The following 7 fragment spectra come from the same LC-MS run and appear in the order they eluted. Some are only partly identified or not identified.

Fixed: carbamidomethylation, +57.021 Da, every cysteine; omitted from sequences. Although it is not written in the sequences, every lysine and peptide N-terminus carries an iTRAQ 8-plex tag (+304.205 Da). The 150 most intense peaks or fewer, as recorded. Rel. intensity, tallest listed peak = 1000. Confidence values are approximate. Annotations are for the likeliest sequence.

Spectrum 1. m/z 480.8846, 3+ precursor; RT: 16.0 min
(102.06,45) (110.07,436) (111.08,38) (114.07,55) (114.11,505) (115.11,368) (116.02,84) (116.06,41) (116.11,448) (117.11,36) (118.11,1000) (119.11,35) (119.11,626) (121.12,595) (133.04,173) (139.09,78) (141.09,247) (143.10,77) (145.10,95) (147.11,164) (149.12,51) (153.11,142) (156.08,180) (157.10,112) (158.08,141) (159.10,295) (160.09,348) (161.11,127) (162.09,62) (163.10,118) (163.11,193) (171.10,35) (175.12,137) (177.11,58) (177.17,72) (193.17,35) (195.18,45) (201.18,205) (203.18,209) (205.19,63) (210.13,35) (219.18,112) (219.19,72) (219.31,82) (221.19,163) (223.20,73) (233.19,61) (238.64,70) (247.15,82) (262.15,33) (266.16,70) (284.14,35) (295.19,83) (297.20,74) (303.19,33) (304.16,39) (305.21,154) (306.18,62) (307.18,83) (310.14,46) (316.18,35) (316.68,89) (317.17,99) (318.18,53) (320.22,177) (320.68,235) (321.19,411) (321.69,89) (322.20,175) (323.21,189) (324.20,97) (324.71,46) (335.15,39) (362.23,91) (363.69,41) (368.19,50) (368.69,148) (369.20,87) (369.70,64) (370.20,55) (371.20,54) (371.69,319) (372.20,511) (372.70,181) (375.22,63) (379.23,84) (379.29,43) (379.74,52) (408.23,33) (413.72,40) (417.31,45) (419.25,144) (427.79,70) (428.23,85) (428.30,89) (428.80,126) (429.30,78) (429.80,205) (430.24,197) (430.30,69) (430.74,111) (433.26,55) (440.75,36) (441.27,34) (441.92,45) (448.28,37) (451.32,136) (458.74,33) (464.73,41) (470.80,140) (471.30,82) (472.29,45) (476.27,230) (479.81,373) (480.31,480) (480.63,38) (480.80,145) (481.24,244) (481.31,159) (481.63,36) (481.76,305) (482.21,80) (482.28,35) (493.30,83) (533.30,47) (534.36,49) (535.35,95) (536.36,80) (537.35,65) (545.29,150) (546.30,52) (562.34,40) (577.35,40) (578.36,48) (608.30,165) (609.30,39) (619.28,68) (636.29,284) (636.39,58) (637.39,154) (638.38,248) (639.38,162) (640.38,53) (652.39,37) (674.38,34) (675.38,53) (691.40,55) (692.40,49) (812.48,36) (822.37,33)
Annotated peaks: 175.12 y1 +R, 335.15 y2 +C, 619.28 y4 +HF, 310.14 y4++, 419.25 b1 +N, 476.27 b2 +G, 533.30 b3 +G, 822.37 b5 +CE, 448.28 a2, 102.06 imm E, 110.07 imm H, 133.04 imm C(cam), 114.11 tag reporter, 115.11 tag reporter, 116.11 tag reporter, 117.11 tag reporter, 118.11 tag reporter, 119.11 tag reporter, 119.11 tag reporter, 121.12 tag reporter, 111.08 imm H iso1
Assignment: NGGCEHFCR (confidence 55%)

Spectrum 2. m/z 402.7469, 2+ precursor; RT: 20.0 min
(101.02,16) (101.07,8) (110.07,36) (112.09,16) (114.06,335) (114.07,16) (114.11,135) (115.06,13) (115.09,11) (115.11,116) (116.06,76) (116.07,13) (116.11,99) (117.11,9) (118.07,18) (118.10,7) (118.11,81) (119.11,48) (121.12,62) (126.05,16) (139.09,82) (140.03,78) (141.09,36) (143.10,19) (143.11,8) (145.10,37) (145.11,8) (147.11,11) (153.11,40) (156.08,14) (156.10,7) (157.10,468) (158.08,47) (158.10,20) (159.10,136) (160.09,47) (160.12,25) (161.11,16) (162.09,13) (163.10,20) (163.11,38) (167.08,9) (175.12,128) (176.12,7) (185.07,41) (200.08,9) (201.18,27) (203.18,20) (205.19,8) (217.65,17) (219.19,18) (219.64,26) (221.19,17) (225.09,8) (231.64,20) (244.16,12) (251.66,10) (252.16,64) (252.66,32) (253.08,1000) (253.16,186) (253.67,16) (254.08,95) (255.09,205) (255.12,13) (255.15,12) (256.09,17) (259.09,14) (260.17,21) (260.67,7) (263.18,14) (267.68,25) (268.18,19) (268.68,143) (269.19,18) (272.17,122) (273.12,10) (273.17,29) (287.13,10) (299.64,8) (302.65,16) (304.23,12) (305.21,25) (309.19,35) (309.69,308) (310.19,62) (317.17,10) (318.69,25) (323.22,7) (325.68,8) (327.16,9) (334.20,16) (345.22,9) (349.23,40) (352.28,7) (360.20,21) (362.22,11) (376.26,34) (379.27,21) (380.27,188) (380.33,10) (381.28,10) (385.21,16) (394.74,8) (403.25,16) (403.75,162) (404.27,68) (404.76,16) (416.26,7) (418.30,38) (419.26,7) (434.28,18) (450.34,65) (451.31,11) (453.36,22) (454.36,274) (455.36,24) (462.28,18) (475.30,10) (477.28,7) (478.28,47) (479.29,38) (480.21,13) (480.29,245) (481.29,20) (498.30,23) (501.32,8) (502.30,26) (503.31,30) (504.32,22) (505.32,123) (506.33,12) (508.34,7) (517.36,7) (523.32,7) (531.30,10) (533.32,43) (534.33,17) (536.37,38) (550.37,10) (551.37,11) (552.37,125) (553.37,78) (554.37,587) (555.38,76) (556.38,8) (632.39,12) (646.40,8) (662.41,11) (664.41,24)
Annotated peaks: none
Assignment: none found

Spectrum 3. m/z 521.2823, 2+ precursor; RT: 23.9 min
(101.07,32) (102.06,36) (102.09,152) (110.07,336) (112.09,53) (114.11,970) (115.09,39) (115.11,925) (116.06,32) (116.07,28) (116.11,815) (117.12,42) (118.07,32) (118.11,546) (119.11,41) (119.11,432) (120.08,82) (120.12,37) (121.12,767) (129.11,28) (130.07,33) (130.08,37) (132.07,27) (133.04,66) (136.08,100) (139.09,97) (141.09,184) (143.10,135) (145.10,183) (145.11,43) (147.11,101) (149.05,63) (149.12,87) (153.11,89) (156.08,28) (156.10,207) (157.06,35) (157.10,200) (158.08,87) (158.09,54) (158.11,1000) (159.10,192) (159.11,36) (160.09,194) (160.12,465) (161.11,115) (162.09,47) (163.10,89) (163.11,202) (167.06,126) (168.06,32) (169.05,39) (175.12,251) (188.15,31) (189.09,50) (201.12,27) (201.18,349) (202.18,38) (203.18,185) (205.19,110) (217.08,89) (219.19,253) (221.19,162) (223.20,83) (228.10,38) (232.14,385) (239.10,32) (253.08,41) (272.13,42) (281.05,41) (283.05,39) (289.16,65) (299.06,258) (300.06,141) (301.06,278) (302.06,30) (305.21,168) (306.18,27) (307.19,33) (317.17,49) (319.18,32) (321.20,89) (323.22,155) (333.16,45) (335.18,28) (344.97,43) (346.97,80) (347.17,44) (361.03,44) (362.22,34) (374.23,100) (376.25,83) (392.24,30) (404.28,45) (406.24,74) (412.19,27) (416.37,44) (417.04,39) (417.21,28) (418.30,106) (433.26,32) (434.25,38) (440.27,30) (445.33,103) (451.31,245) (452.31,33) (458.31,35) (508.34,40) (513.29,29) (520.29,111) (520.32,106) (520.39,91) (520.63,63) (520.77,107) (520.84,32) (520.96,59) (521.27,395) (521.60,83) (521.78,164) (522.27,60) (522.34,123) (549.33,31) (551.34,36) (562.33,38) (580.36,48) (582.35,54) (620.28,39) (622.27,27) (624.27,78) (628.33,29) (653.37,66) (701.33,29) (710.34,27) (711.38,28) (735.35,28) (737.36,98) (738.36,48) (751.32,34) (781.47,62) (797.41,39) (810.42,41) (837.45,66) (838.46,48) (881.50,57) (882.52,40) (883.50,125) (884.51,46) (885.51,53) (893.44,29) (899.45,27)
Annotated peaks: none
Assignment: not identified

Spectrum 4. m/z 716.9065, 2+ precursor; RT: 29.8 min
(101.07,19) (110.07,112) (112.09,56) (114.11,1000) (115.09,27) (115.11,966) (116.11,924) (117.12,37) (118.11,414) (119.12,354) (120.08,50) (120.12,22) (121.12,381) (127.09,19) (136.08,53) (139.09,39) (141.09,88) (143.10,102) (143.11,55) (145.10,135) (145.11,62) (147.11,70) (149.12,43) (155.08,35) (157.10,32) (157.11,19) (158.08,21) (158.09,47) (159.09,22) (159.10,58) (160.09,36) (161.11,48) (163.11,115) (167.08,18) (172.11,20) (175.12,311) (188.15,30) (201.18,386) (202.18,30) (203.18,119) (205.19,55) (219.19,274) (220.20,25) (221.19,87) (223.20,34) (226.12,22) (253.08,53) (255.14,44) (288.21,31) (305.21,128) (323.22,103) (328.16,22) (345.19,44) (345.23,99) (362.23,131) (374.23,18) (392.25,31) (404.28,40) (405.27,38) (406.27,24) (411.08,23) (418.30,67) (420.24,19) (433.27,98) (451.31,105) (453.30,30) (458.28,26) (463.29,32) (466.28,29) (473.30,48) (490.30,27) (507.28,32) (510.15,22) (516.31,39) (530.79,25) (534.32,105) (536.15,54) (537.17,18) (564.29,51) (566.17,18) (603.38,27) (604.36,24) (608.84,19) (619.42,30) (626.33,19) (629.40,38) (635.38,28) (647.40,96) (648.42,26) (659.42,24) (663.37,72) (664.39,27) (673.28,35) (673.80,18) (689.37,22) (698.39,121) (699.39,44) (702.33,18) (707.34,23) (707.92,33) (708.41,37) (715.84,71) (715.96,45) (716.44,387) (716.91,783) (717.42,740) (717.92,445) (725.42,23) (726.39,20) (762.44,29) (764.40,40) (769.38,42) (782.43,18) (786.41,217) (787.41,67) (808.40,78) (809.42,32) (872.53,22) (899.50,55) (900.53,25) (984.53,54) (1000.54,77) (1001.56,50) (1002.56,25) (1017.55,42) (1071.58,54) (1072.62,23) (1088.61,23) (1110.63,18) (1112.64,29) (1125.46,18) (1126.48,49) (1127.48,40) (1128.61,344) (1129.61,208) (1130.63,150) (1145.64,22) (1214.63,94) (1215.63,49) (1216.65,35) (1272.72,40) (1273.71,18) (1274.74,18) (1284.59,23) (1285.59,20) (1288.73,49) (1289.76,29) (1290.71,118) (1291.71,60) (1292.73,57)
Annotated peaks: 175.12 y1 +R, 288.21 y2 +I, 345.23 y3 +G, 345.19 y7++, 786.41 y8 +P, 899.50 y9 +L, 1000.54 y10 +T, 1071.58 y11 +A, 362.23 b1 +G, 433.27 b2 +A, 534.32 b3 +T, 647.40 b4 +L, 872.53 b7 +PGA, 157.11 y1-H2O, 158.09 y1-NH3, 769.38 y8-NH3, 516.31 b3-H2O, 629.40 b4-H2O, 405.27 a2, 716.91 parent++, 226.12 internal-PGA, 112.09 imm R-NH3, 114.11 tag reporter, 115.11 tag reporter, 116.11 tag reporter, 117.12 tag reporter, 118.11 tag reporter, 119.12 tag reporter, 120.12 tag reporter, 121.12 tag reporter, 787.41 y8 iso1
Assignment: GATLPGASEGIR (confidence 98%)
Elemental formula: C54[13C]7H105N18[15N]O20 | Residues the ladder does not order: G6-A7, S8-E9

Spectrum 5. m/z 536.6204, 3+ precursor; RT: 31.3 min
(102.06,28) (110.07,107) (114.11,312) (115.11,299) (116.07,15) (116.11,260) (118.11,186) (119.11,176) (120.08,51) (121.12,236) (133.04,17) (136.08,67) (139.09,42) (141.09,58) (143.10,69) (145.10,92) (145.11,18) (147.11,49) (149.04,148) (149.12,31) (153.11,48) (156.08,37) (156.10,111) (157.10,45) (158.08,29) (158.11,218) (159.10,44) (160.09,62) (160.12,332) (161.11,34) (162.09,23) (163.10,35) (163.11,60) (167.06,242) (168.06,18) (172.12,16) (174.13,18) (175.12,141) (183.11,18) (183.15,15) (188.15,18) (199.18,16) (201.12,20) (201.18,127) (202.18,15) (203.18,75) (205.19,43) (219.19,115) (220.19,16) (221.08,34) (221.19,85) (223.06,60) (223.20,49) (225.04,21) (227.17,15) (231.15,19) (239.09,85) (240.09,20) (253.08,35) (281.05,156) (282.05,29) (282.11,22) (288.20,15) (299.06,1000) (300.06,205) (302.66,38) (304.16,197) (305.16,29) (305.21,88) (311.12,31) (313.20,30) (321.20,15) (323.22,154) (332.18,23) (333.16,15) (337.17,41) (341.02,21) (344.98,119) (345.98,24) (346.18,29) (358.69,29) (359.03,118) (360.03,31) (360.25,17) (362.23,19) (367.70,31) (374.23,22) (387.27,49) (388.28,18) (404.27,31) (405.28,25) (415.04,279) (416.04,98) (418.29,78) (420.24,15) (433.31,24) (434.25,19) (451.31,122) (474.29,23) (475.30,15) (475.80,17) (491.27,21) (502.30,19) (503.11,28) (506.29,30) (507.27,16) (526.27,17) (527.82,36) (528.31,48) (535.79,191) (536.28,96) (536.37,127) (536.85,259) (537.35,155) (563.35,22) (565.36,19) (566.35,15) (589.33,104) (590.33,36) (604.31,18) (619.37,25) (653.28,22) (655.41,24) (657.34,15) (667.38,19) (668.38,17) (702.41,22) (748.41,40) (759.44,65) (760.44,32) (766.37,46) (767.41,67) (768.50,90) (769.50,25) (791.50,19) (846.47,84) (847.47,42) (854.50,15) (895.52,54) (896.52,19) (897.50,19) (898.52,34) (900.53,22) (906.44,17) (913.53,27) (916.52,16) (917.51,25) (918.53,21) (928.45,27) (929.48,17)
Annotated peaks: none
Assignment: unknown

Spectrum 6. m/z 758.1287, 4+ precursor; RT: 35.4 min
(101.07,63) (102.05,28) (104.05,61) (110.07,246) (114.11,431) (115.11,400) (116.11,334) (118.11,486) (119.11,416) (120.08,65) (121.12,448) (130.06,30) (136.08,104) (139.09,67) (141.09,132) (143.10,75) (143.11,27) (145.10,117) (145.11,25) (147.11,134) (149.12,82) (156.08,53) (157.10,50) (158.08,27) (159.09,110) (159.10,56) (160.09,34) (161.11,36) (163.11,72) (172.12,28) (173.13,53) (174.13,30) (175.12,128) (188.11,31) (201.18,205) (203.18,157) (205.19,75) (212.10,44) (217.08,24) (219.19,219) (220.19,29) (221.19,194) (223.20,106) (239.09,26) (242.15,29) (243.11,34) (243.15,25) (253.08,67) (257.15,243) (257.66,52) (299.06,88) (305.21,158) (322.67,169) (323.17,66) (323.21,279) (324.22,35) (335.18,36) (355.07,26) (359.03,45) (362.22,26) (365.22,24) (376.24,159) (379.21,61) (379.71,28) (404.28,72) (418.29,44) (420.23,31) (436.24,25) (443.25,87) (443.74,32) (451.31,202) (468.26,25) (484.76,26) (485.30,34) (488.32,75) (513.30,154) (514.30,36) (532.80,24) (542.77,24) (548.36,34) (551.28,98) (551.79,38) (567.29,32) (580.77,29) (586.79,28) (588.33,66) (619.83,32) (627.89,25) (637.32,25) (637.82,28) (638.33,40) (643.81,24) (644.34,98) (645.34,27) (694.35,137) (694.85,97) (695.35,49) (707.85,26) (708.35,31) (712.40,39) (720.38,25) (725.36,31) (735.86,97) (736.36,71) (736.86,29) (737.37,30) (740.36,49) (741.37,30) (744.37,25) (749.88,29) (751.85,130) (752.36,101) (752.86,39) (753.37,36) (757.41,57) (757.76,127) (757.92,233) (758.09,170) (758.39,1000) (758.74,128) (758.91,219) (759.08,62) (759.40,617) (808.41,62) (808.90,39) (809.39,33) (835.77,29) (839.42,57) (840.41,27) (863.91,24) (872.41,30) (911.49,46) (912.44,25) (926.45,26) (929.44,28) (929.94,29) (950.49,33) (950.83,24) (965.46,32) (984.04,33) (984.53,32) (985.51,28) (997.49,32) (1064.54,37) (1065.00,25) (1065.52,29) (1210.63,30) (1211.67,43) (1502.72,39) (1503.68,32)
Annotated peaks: none
Assignment: unknown

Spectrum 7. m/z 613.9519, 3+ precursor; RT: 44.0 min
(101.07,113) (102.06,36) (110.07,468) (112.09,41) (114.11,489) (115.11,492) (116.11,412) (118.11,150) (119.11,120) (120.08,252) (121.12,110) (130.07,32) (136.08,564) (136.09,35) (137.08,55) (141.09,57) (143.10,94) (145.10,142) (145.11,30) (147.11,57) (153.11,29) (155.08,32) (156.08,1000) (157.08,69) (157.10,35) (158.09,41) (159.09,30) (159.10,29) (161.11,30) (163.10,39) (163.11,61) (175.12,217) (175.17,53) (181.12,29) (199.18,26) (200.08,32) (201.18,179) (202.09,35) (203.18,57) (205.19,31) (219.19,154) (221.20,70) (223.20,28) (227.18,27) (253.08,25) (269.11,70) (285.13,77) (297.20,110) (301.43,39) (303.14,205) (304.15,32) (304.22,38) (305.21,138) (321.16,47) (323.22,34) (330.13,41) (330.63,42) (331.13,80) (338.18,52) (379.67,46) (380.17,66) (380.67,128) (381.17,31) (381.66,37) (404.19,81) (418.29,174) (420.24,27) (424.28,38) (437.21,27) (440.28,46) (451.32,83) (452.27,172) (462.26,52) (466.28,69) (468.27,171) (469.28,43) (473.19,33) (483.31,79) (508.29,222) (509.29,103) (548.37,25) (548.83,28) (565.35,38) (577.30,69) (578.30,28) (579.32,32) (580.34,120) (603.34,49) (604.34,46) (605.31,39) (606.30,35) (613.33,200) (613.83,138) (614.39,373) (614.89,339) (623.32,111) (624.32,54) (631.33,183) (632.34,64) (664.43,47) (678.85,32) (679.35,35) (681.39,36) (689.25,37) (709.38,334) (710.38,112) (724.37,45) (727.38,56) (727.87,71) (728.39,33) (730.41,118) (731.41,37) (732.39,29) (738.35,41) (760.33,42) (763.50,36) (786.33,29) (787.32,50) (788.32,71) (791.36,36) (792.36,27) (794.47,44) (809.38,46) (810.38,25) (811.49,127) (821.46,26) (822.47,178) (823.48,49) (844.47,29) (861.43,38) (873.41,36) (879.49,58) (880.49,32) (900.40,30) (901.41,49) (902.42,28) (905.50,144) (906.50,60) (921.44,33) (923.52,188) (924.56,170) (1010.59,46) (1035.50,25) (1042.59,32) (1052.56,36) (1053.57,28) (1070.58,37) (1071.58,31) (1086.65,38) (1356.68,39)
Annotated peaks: none
Assignment: unidentified

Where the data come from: Taxonomy: Penaeus vannamei. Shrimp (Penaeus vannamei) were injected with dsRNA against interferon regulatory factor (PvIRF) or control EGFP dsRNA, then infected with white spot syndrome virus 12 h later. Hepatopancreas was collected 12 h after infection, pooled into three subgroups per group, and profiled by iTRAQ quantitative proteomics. Sample details: material: hepatopancreas; treatment: white spot syndrome virus infection; time: 12 h post infection. Proteolytic enzyme: trypsin. Spectrometer: Q Exactive HF.